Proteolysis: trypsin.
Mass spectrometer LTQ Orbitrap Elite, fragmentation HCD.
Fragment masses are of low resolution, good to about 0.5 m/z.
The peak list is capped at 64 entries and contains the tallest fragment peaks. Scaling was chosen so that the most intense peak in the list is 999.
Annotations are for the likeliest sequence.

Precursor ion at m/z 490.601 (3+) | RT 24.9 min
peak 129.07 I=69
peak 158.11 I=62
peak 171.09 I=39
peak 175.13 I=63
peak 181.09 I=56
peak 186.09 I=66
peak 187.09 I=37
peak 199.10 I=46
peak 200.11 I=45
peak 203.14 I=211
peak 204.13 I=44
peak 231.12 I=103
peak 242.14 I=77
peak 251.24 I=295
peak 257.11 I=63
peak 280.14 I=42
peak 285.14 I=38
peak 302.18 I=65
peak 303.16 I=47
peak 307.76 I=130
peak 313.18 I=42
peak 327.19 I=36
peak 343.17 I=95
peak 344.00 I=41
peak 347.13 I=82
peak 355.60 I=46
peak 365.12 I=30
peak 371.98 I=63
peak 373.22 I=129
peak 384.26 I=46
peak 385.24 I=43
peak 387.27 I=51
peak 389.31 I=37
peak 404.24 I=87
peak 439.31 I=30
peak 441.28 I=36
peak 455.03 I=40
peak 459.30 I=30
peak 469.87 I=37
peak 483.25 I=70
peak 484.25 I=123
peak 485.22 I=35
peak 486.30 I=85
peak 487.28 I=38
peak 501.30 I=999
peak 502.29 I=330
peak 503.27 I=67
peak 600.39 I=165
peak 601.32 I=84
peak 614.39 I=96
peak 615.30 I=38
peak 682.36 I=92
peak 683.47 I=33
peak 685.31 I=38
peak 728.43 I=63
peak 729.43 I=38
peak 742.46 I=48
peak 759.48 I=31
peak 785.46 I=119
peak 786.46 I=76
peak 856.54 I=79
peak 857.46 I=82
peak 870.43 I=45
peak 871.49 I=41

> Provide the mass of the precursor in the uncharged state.
1468.781 Da. Working: subtract the proton mass 1.00728 from the m/z, then multiply by 3.

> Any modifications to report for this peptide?
Negative.

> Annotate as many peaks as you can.
y1 = 175.13, y3 = 404.24, y4 = 501.30, y4++ = 251.24, y5 = 600.39, y6 = 728.43, y7 = 785.46, y8 = 856.54, b2 = 231.12, b3 = 302.18, b4 = 373.22, b5 = 486.30, b6 = 614.39, b6++ = 307.76, b7 = 685.31, b7++ = 343.17, b8 = 742.46, b9 = 870.43, y1-NH3 = 158.11, y3-NH3 = 387.27, y4-H2O = 483.25, a2 = 203.14, b5 iso1 = 487.28, y4 iso1 = 502.29, y5 iso1 = 601.32, b6 iso1 = 615.30, y6 iso1 = 729.43, y7 iso1 = 786.46

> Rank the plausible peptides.
MVAALQAGQVPTQR (99%)

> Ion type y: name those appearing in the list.
y1, y3, y4, y5, y6, y7 and y8.

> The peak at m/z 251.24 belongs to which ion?
Assignment for m/z 251.24: y4++, i.e. the last 4 residues (PTQR), charge 2+.